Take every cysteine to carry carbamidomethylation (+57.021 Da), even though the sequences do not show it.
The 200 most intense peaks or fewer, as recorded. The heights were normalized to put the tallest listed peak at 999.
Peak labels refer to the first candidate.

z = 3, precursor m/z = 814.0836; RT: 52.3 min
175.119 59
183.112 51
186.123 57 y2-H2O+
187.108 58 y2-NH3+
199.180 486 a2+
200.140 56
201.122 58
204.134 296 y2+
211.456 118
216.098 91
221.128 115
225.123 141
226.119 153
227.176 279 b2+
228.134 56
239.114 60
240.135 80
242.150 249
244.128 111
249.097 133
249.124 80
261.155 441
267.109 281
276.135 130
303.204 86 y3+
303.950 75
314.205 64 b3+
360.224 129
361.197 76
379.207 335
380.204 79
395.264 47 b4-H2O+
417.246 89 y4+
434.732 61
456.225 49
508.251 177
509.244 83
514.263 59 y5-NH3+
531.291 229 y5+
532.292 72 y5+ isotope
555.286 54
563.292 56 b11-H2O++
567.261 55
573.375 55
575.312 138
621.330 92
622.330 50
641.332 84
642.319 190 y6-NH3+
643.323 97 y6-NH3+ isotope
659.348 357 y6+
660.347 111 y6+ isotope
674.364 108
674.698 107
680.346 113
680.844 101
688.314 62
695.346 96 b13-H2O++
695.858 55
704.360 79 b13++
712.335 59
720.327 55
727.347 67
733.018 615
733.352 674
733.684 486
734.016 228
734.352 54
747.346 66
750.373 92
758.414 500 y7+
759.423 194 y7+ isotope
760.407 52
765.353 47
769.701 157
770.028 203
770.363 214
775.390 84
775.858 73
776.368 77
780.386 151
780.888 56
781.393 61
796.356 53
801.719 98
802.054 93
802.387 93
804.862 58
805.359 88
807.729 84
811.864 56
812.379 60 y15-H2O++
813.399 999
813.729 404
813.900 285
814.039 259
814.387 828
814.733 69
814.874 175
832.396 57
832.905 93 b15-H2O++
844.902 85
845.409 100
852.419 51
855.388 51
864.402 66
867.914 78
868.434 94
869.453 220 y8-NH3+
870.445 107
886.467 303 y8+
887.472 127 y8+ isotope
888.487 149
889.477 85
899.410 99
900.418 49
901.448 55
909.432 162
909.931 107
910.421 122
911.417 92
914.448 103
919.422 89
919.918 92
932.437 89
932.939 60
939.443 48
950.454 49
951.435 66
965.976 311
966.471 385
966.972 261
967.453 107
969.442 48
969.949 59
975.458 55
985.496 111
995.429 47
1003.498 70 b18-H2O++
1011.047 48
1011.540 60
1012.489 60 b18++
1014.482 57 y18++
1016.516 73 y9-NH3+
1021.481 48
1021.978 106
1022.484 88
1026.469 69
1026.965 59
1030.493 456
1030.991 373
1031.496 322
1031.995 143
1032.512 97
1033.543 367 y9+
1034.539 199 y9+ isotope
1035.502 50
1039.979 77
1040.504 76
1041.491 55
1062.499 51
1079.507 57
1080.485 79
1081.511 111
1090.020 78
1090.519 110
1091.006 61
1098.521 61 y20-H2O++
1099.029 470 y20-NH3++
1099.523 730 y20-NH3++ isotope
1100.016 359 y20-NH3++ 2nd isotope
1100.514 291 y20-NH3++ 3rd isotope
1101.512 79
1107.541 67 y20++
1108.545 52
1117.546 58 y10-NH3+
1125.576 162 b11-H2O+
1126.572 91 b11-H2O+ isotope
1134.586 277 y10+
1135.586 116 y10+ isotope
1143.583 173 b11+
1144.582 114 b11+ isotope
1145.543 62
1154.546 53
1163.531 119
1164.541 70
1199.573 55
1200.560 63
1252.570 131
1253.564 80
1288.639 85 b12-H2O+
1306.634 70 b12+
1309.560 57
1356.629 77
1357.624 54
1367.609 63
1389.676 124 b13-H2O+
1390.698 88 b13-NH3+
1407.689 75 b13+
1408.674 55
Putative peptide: ILSVEKEDAGTYTFQVQNNVGK (confidence 0.99)
PTMs: none; Formula: C107H170N28O37; Calculated monoisotopic mass: 2439.2282 Da; Precursor mass error: +0.3 ppm; Explained intensity: 31%; Organism: Mus musculus; Precursor neutral mass: 2439.229 Da; Order taken from the database: E5-T11, G21-K22
Further peaks fit a co-eluting peptide: IQHELEEAEERADIAESQVNK (3+, m/z 813.40): b2+ at 242.150 | y2+ at 261.155 | y3+ at 360.224 | b3+ at 379.207 | b4+ at 508.251 | y5+ at 575.312 | b6+ at 750.373 | y7+ at 775.390 | b8+ at 950.454 | b9+ at 1079.507

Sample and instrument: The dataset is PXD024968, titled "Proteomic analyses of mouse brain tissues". The biological source of the sample is Mus musculus. Cleavage enzyme: trypsin. The peptide ions were fragmented by HCD; the mass spectrometer was Q Exactive HF.